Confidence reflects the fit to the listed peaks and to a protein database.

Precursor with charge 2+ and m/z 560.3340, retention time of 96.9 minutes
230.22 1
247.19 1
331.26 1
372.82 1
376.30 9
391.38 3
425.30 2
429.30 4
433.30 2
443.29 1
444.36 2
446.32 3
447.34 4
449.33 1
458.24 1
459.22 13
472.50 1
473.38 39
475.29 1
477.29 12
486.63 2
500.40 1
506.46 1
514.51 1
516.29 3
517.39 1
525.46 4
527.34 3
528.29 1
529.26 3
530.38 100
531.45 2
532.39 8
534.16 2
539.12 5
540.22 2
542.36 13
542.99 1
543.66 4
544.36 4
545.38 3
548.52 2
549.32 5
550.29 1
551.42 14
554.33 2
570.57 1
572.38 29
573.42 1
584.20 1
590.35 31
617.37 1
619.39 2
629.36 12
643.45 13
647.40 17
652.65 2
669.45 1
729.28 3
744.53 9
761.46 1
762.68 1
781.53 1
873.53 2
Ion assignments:
* 376.30 = y_1 or b_3
* 429.30 = y_6++
* 459.22 = b_4-H2O
* 473.38 = y_2
* 477.29 = b_4
* 530.38 = y_3
* 531.45 = y_3 13C
* 551.42 = p-H2O++
* 572.38 = b_5-H2O
* 573.42 = b_5-H2O 13C
* 590.35 = b_5
* 629.36 = b_6-H2O
* 643.45 = y_4
* 647.40 = b_6
* 744.53 = y_5
Putative peptide: FDITIGPK(tmt)
Match confidence: high
Precursor error: -0.4 ppm; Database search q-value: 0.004; Source protein: AP-3 complex subunit mu-1 (AP3M1, Q9Y2T2); Position in protein: 291-298; Organism: Homo sapiens; Order not fixed by the main ion series: F1-D2, P7-K8

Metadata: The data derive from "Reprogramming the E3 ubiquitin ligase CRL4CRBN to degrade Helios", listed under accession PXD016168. Sample organism: Homo sapiens. Conditions of this sample: run type: fraction series; strain: Jurkat; material: cells; health: T-cell acute lymphoblastic leukemia cell line; time: 4 hours; tmt channels: vehicle (DMSO) x3, ALV1 1 µM, ALV2 1 µM; fraction: 22. Proteins were digested with trypsin. The spectra come from Orbitrap Fusion Lumos, and fragmentation was by CID. Expect fragment mass errors of up to 0.5 m/z.